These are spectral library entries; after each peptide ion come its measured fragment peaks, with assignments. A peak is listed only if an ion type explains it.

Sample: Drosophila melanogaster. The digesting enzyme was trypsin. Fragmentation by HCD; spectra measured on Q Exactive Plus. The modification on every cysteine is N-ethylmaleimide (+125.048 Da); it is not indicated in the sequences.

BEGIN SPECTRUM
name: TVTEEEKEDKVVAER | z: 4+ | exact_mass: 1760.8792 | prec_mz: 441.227
Peak m/z|rel_int|Annotation
173.13|1000|a(2)
175.12|158|y(1)
201.12|174|b(2)
203.10|250|TE-CO internal
213.09|33|TE-H2O internal
231.10|195|TE internal
304.16|41|y(2)
360.14|31|TEE internal
375.20|245|y(3)
408.73|42|y(7)^2
436.72|61|p-H2O^4
436.98|45|p-NH3^4
474.27|452|y(4)
487.58|28|y(12)^3
487.91|30|y(12)^3 iso1
521.26|419|y(13)^3
537.30|82|y(9)^2
554.28|29|y(14)^3
573.34|170|y(5)
601.82|46|y(10)^2
602.32|51|y(10)^2 iso1
657.34|180|y(11)-H2O^2
666.34|262|y(11)^2
701.43|37|y(6)
721.86|50|y(12)-H2O^2
730.87|118|y(12)^2
781.39|58|y(13)^2
945.50|34|y(8)
END SPECTRUM
Confidence: high

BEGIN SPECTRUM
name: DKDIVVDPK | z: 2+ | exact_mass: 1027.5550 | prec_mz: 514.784
Peak m/z|rel_int|Annotation
72.08|69|immonium V
84.08|161|immonium K-NH3
86.10|102|immonium L/I
101.11|35|immonium K
129.10|303|y(1)-H2O
130.09|27|y(1)-NH3
147.11|141|y(1)
201.12|24|DI-CO internal
226.12|111|b(2)-H2O
226.16|118|y(2)-H2O
229.12|17|DI internal
244.13|62|b(2)
244.17|1000|y(2)
328.19|27|DIV internal
341.15|23|b(3)-H2O
359.16|93|b(3)
359.19|33|y(3)
427.26|15|DIVV internal
444.25|32|a(4)
458.26|20|y(4)
472.24|59|b(4)
543.31|18|a(5)
557.33|50|y(5)
571.31|44|b(5)
670.37|27|b(6)
670.41|35|y(6)
785.40|140|b(7)
END SPECTRUM
Confidence: high

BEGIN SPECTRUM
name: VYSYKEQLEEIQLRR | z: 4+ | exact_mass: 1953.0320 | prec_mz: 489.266
Peak m/z|rel_int|Annotation
136.08|1000|immonium Y
175.12|390|y(1)
235.14|491|a(2)
263.14|99|b(2)
343.23|122|y(5)^2
407.75|135|y(6)^2
472.27|83|y(7)^2
481.28|398|y(11)^3
528.81|59|y(8)^2
535.63|154|y(12)^3
564.64|670|y(13)^3
584.33|59|y(9)-NH3^2
592.84|260|y(9)^2
619.00|398|y(14)^3
657.36|711|y(10)^2
721.41|656|y(11)^2
802.94|108|y(12)^2
803.44|137|y(12)^2 iso1
846.46|91|y(13)^2
END SPECTRUM
Confidence: high

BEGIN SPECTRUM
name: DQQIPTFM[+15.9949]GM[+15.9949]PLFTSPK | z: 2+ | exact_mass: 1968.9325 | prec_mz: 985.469
Peak m/z|rel_int|Annotation
147.11|75|y(1)
227.14|108|y(2)-NH3
244.09|371|b(2)
244.17|94|y(2)
339.20|79|QIP internal
355.13|161|b(3)-NH3
372.15|1000|b(3)
457.24|93|a(4)
468.21|65|b(4)-NH3
485.24|265|b(4)
579.31|72|y(5)
711.36|169|y(13)-CH4SO^2
743.36|380|y(13)^2
789.45|111|y(7)
993.50|76|y(9)
1140.53|75|y(10)
1421.71|580|y(13)-CH4SO
1485.71|721|y(13)
END SPECTRUM
Confidence: high

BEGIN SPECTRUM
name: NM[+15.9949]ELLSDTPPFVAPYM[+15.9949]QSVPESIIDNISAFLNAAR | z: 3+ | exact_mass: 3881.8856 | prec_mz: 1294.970
Peak m/z|rel_int|Annotation
314.13|38|DTP internal
317.19|42|y(3)
391.13|67|b(3)
408.16|79|PYM[+15.9949] internal
427.22|28|PESI internal
431.24|93|y(4)
441.25|63|PPFV internal
504.21|145|b(4)
512.29|134|PPFVA internal
536.22|155|PYM[+15.9949]Q internal
544.32|107|y(5)
617.30|91|b(5)
623.25|49|PYM[+15.9949]QS internal
691.39|132|y(6)
722.32|67|PYM[+15.9949]QSV internal
762.43|79|y(7)
819.35|41|b(7)
849.46|265|y(8)
856.40|24|b(8)-CH4SO
865.96|205|y(16)^2
892.41|28|a(8)
902.39|59|b(8)-H2O
903.38|47|b(8)-NH3
920.40|191|b(8)
962.54|45|y(9)
1076.58|125|y(10)
1191.61|164|y(11)
1226.61|143|y(22)^2
1253.63|26|y(23)-NH3^2
1261.58|45|b(11)
1262.13|174|y(23)^2
1304.70|209|y(12)
1342.63|71|b(12)-H2O
1360.65|191|b(12)
1413.67|76|b(13)-H2O
1417.78|44|y(13)
1431.68|225|b(13)
1450.25|27|y(27)-CH4SO^2
1473.74|26|y(27)-NH3^2
1482.25|132|y(27)^2
1504.81|71|y(14)
1713.89|58|y(16)-NH3
1730.91|1000|y(16)
1829.97|42|y(17)
1917.01|33|y(18)
2134.99|25|b(19)-H2O
2152.99|48|b(19)
END SPECTRUM
Confidence: high